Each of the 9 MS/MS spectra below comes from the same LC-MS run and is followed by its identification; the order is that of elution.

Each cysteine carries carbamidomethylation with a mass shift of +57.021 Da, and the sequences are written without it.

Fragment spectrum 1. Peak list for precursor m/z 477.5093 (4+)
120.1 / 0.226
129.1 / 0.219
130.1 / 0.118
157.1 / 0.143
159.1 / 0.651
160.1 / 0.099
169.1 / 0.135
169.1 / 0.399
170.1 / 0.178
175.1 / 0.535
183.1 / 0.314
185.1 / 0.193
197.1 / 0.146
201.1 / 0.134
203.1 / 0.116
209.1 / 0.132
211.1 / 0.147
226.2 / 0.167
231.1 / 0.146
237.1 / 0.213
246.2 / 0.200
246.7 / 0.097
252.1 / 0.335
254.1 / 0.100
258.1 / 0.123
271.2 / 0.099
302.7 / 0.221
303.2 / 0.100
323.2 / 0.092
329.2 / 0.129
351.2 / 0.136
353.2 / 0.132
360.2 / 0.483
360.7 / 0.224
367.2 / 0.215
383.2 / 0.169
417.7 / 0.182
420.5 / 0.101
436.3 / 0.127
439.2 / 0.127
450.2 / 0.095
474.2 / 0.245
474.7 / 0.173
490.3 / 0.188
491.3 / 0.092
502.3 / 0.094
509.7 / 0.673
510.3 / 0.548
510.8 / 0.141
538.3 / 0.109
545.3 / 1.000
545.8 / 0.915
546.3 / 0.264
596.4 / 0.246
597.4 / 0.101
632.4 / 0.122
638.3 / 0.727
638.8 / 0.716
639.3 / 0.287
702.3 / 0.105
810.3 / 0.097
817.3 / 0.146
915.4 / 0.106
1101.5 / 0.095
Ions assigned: y10++ = 545.3, y11++ = 638.3, y9++ = 509.7, Imm-W = 159.1, y1 = 175.1, y6++ = 360.2, y4++ = 252.1, y8++ = 474.2, y7++ = 417.7, b2 = 226.2, y7-NH3 = 817.3, y1-H2O = 157.1, b2-NH3 = 209.1, y3-H2O = 329.2, b8-H2O++ = 436.3, b6 = 632.4, y6-NH3 = 702.3, b5-NH3 = 502.3, b3 = 323.2
Best hit: PKPVPIWAALDTDRGDR
Posterior probability: 90%
Lower-ranked matches: -
Monoisotopic mass: 1906.0061 Da
Neutral mass: 1906.008 Da

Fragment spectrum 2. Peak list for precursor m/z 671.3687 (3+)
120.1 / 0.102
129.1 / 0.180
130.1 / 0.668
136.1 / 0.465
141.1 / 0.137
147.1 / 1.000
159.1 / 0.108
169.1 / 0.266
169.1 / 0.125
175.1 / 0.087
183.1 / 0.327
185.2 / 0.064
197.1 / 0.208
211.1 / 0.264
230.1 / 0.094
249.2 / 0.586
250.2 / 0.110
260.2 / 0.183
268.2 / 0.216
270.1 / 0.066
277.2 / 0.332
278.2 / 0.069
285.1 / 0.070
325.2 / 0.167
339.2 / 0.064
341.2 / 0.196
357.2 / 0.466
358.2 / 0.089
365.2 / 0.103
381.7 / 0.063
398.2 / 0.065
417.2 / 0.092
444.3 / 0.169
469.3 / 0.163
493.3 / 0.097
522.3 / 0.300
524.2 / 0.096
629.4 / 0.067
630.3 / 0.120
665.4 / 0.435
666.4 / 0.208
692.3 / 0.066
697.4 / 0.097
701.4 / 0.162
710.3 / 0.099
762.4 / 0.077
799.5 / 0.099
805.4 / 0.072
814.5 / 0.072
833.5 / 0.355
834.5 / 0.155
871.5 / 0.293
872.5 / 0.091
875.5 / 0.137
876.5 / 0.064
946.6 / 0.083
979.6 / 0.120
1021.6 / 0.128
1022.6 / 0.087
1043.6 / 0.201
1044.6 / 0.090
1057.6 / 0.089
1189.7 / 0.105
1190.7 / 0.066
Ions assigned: y1 = 147.1, a2 = 249.2, y3 = 357.2, Imm-Y = 136.1, p-H2O+++ = 665.4, b2 = 277.2, y2 = 260.2, y1-H2O = 129.1, y10 = 1021.6, y12 = 1189.7, b7 = 710.3, y7 = 697.4, a5 = 524.2, y3 13C = 358.2, y10 13C = 1022.6, b8-H2O = 805.4, y12 13C = 1190.7, b7-H2O = 692.3, y3-H2O = 339.2
Best hit: YLMGSSALPAPVKPTAAPLQ
Posterior probability: 90%
Lower-ranked matches: -
Monoisotopic mass: 2011.0812 Da
Neutral mass: 2011.084 Da

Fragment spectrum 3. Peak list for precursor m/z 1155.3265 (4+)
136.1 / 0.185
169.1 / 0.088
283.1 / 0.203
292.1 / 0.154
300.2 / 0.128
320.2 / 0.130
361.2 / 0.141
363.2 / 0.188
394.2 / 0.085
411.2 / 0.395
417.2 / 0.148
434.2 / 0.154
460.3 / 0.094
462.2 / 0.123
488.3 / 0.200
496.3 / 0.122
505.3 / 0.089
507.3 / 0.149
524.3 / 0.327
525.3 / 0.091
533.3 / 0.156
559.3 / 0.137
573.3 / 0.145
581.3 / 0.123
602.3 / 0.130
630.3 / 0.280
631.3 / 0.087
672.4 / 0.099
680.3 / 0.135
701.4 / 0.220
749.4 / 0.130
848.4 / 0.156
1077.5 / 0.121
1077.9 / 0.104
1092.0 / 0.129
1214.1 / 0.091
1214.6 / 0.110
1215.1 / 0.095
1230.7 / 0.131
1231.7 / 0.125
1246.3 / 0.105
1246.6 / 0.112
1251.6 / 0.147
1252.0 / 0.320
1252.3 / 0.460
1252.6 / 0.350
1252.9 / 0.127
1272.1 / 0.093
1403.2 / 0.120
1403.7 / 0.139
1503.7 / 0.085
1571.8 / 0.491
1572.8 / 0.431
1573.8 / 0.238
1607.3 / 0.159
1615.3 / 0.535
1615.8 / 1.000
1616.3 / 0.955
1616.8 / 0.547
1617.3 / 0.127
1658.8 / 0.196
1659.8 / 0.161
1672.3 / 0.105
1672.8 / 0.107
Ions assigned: y29++ = 1615.8, y14 = 1571.8, y34+++ = 1252.0, a4 = 363.2, Imm-Y = 136.1, b9-H2O or y23+++ = 848.4, b6 = 533.3, a3 = 292.1, a5 or b9++ = 434.2, y5 = 573.3, y3 = 361.2, b7 = 680.3, y11 = 1230.7, b8-H2O = 749.4, b3 = 320.2, b31+++ = 1092.0, y11 13C = 1231.7, b5 = 462.2, y29+++ = 1077.5, y25++ = 1403.2, y22++ = 1214.6, y30++ = 1672.3, y6 = 672.4, y4 = 460.3, y23++ = 1272.1, a6 = 505.3
Best hit: VGYAAAFSVPANQLPQTVFDDSHAGLKFDPEDTSEQLVIVGER
Posterior probability: 90%
Lower-ranked matches: -
Monoisotopic mass: 4617.2664 Da
Neutral mass: 4617.277 Da

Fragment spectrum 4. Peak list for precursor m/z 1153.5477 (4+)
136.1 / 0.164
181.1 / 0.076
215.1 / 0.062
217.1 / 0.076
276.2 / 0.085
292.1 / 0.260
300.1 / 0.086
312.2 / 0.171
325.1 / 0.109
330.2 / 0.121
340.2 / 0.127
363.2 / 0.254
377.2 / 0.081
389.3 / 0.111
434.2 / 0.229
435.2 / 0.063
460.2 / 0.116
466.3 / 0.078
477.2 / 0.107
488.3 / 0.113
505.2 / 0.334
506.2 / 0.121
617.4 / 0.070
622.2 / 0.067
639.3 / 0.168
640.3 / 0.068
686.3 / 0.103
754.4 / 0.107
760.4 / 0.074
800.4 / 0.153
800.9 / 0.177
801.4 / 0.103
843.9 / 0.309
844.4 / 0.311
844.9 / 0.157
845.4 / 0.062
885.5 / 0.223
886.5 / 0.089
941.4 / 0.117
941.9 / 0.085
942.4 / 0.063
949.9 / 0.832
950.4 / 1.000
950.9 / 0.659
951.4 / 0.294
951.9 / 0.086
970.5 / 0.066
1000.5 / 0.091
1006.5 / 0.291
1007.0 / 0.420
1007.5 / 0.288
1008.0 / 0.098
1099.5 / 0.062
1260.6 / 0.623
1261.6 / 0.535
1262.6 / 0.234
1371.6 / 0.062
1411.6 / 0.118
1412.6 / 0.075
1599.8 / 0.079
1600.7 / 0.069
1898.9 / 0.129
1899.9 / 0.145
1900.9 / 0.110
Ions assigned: y16++ = 950.4, y10 = 1260.6, y10 13C = 1261.6, y17++ = 1007.0, b5 = 505.2, y14++ = 843.9, b2 = 292.1, b3 = 363.2, b4 = 434.2, y7 = 885.5, y13++ = 800.9, Imm-Y = 136.1, y16 13C = 1899.9, y16 = 1898.9, b5 13C = 506.2, y4 = 488.3, y3 = 389.3, a5 = 477.2, y6 = 754.4, b7-NH3 = 686.3, y8 = 1000.5, y7 13C = 886.5, y2 = 276.2, y13 = 1599.8, b8 = 760.4, y5 = 617.4, y13 13C = 1600.7, b10 = 970.5, b4 13C = 435.2, y11-NH3 = 1371.6, b11 = 1099.5
Best hit: YQAAAPTGPIEENLTDEDLELDTLIPDSPNQPYDMHEVITR
Posterior probability: 90%
Lower-ranked matches: -
Monoisotopic mass: 4610.1646 Da
Neutral mass: 4610.162 Da

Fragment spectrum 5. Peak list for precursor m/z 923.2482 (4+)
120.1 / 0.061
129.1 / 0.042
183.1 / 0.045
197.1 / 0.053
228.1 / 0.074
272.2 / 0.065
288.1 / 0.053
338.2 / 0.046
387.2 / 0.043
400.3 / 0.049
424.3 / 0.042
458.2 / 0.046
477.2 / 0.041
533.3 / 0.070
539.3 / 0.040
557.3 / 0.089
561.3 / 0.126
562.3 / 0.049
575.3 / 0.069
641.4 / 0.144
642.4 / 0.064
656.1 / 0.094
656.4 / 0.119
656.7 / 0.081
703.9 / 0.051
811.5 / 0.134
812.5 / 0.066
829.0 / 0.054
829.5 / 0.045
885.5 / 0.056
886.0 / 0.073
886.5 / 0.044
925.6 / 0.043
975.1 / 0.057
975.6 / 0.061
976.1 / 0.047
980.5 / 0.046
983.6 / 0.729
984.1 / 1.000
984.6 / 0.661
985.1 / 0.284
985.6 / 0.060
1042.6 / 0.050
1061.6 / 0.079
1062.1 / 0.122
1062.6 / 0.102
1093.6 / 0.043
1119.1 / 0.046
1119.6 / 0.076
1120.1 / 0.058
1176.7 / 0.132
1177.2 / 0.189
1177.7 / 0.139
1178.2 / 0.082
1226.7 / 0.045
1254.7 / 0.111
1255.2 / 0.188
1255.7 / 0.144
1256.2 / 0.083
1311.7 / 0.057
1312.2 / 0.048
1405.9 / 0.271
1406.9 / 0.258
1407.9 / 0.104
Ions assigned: y19++ = 984.1, y14 = 1405.9, y14 13C = 1406.9, y6 = 641.4, y8 = 811.5, y23++ = 1176.7, y19+++ = 656.4, y25++ = 1254.7, y21++ = 1061.6, b3-H2O = 228.1, b6-H2O = 575.3, y8 13C = 812.5, y2 = 272.2, y6 13C = 642.4, Imm-F = 120.1, y17++ = 885.5, y16++ = 829.0, y3 = 400.3, y22++ = 1119.1, b10-H2O = 980.5
Best hit: GSTFTVSNFGALGVDDGVPVINHPEAAILGLGAIKPR
Posterior probability: 90%
Lower-ranked matches: -
Monoisotopic mass: 3688.9577 Da
Neutral mass: 3688.964 Da

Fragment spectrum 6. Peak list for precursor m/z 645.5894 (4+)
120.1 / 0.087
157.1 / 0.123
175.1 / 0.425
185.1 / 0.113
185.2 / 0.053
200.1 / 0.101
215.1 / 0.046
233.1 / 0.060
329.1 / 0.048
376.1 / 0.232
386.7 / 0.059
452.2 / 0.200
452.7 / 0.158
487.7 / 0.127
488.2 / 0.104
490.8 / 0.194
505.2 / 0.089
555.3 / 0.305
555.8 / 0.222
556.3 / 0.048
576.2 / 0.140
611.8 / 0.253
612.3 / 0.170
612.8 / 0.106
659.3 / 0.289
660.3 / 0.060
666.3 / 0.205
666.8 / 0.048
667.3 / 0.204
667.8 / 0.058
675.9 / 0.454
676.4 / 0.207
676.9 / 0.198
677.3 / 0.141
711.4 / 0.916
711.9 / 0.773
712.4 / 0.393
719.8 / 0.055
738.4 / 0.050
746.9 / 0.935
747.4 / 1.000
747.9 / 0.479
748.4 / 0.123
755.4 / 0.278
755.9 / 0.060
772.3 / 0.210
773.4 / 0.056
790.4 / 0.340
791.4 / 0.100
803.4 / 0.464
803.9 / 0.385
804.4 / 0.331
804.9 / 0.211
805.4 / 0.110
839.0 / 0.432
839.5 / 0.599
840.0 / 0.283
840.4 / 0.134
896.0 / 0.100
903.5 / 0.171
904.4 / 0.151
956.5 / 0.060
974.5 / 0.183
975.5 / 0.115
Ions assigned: y13++ = 746.9, y12++ = 711.4, y15++ = 839.5, y14++ = 803.4, y11++ = 675.9, y1 = 175.1, b7 = 790.4, y9++ = 555.3, b6-H2O = 659.3, y10++ = 611.8, b3 = 376.1, b7-H2O = 772.3, y5 = 666.3, y8++ = 490.8, b9 = 974.5, b8 = 903.5, b5 = 576.2, b9 13C = 975.5, b7 13C = 791.4, y16++ = 896.0, b4 = 505.2, a2 = 233.1, b6-H2O 13C = 660.3, b9-H2O = 956.5, b7-H2O 13C = 773.4, y11-H2O++ = 666.8
Best hit: PYDEATLLALAAQIESARPWAHR
Posterior probability: 90%
Lower-ranked matches: -
Monoisotopic mass: 2578.3292 Da
Neutral mass: 2578.328 Da

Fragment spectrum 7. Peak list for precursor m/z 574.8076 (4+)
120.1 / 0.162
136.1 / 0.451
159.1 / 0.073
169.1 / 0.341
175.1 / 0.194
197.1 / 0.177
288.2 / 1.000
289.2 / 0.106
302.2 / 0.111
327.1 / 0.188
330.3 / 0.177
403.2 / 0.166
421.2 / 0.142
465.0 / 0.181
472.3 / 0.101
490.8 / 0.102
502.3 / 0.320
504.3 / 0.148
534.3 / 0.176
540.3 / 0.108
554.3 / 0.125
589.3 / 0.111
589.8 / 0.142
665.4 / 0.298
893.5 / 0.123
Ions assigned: y2 = 288.2, Imm-Y = 136.1, b4 = 502.3, y1 = 175.1, Imm-F = 120.1, b10++ = 589.8, b9++ = 554.3, y4 = 472.3
Best hit: LNHHFPYVVAVMTSNNALLR
Posterior probability: 90%
Lower-ranked matches: -
Monoisotopic mass: 2295.1946 Da
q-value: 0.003
Neutral mass: 2295.201 Da

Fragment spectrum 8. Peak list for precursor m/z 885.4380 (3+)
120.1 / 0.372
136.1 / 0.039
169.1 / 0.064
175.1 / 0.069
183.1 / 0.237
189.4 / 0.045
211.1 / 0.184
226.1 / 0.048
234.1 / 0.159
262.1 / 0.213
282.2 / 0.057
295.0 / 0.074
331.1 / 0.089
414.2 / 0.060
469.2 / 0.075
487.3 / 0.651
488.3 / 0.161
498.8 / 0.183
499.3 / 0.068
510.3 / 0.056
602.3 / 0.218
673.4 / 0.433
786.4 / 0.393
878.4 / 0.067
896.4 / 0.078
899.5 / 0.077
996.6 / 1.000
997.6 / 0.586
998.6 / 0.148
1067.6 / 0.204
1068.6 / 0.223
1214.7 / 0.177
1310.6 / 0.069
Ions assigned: y10 = 996.6, y5 = 487.3, y10 13C = 997.6, y7 = 673.4, y8 = 786.4, Imm-F = 120.1, y6 = 602.3, b2 = 262.1, y11 = 1067.6, y10++ = 498.8, y12 = 1214.7, y5 13C = 488.3, a2 = 234.1, b3-H2O = 331.1, b8 = 896.4, y9 = 899.5, y5-H2O = 469.2, y1 = 175.1, Imm-Y = 136.1
Best hit: NFSYGLDVPAMGGMFAPLIADGALAR
Posterior probability: 90%
Lower-ranked matches: -
Monoisotopic mass: 2653.3033 Da
Neutral mass: 2653.292 Da

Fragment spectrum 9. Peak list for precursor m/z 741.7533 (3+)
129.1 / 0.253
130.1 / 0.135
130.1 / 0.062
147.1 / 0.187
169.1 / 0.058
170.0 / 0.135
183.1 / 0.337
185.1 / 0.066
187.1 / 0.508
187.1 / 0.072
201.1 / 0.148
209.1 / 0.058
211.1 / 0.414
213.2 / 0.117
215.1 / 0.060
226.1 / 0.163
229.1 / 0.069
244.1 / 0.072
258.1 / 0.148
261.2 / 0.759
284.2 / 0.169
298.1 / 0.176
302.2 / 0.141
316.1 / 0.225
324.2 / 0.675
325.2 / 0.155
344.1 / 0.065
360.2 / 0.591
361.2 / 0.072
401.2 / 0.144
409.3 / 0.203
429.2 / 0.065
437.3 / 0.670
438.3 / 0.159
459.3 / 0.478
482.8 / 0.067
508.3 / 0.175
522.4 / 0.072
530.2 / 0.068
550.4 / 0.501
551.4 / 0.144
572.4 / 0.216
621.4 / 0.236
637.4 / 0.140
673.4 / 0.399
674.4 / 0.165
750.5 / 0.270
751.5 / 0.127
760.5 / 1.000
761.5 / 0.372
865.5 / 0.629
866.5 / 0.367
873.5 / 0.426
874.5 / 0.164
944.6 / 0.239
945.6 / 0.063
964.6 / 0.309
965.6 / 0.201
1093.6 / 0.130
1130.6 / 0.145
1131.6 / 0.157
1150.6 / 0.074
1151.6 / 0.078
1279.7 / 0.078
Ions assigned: y7 = 760.5, y2 = 261.2, b3 = 324.2, b4 = 437.3, b8 = 865.5, y3 = 360.2, b5 = 550.4, y4 = 459.3, y8 = 873.5, b2 = 211.1, y6 = 673.4, y7 13C = 761.5, b8 13C = 866.5, a2 = 183.1, b9 = 964.6, b7 = 750.5, y1-H2O = 129.1, y9 = 944.6, b6 = 621.4, y5 = 572.4, a4 = 409.3, b9 13C = 965.6, y1 = 147.1, y6 13C = 674.4, y8 13C = 874.5, b4 13C = 438.3, y11 = 1130.6, b5 13C = 551.4, b10 = 1093.6, b7 13C = 751.5, b12 = 1279.7, b11 = 1150.6, y2-NH3 = 244.1, a5 = 522.4, y3 13C = 361.2, b9++ = 482.8, y9 13C = 945.6
Best hit: PLLIIAEDVEGEALSTLVVNK
Posterior probability: 90%
Lower-ranked matches: -
Monoisotopic mass: 2222.2410 Da
Neutral mass: 2222.238 Da

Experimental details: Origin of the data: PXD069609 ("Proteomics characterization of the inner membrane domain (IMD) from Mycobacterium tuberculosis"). Biological source: Mycobacterium tuberculosis TBR27. The sample: material: inner membrane domain fraction; medium: Middlebrook 7H9 with OADC. The digesting enzyme was trypsin. Spectrometer: Q Exactive. The fragment scans are low resolution (about ±0.5 m/z).